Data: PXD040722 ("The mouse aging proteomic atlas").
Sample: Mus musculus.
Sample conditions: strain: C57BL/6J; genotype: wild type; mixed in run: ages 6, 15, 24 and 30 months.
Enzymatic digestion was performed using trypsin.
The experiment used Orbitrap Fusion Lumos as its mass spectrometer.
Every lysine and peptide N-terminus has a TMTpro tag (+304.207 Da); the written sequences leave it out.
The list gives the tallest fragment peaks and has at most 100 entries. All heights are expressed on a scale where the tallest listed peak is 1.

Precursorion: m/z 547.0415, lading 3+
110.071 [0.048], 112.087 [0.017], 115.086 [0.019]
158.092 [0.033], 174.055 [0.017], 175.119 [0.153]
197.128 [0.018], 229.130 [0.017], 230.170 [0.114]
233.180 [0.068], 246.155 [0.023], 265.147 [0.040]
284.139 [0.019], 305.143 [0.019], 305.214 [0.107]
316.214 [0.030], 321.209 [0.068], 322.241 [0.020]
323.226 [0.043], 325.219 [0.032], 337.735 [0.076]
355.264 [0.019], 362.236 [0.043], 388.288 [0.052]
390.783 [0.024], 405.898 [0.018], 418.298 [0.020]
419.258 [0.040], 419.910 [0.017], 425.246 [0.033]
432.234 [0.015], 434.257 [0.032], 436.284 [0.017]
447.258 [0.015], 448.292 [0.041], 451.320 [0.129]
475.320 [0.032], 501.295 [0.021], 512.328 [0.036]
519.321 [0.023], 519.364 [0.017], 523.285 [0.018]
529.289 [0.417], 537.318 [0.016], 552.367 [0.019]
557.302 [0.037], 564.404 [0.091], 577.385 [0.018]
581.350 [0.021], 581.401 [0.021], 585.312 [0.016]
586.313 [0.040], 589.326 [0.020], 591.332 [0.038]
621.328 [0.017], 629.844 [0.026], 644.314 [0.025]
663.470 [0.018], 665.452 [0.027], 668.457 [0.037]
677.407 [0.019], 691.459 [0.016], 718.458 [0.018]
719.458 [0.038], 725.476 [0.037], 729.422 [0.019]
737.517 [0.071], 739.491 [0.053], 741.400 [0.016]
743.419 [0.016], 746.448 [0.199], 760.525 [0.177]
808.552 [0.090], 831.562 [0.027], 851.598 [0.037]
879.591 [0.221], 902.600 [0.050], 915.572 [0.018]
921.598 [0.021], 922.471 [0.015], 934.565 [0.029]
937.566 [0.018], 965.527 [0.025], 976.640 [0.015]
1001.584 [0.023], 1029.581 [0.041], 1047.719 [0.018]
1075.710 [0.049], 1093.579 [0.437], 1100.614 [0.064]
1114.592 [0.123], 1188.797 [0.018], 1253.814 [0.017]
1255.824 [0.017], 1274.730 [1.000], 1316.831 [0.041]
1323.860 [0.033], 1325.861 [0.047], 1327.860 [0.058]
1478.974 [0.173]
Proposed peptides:
1. KAAPVIK, probability 0.60
2. KAAPVLK, probability 0.40
Neutral mass: 1638.103 Da
Interpreted peaks, taking the likeliest candidate:
mz,ion
451.32,y1 +K
564.40,y2 +I
663.47,y3 +V
760.53,y4 +P
831.56,y5 +A
902.60,y6 +A
737.52,b1 +K
808.55,b2 +A
879.59,b3 +A
976.64,b4 +P
1075.71,b5 +V
1188.80,b6 +I
851.60,a3
1047.72,a5
305.21,cleaved tag